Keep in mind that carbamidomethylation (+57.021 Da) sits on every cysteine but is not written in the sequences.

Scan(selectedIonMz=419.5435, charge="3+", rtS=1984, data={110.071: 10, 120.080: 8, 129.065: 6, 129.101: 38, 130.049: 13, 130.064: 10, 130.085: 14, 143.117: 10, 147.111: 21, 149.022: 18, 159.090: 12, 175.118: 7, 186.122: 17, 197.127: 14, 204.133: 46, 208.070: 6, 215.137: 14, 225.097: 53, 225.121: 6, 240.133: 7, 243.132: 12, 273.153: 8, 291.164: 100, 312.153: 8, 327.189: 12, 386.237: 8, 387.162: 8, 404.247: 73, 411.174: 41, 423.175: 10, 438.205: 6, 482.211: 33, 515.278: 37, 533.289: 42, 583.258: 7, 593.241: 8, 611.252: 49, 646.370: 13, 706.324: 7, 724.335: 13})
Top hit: SHWAELEISGK
P(correct): 0.99
Mods: none; Calculated monoisotopic mass: 1255.6197 Da; Precursor mass error: -8.8 ppm; Share of listed intensity explained: 84%; Backbone bonds with an ion: 9 of 10; Protein: CCR4-NOT transcription complex subunit 6 (CNOT6, Q9ULM6); Taxon: Homo sapiens; Precursor neutral mass: 1255.609 Da
Ions assigned: imm(H) (110.071), y(1)-H2O (129.101), y(1)-NH3 (130.085), y(1) (147.111), imm(W) (159.090), y(2)-H2O (186.122), y(2) (204.133), internal EL-CO (215.137), b(2) (225.097), internal EL-H2O (225.121), internal EL (243.132), y(3)-H2O (273.153), y(3) (291.164), y(4)-H2O (386.237), internal WAE (387.162), y(4) (404.247), b(3) (411.174), b(4) (482.211), y(5)-H2O (515.278), y(5) (533.289), a(5) (583.258), b(5)-H2O (593.241), b(5) (611.252), y(6) (646.370), b(6)-H2O (706.324), b(6) (724.335)

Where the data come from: Species: Homo sapiens. The protease used was trypsin. Fragmentation was done with HCD.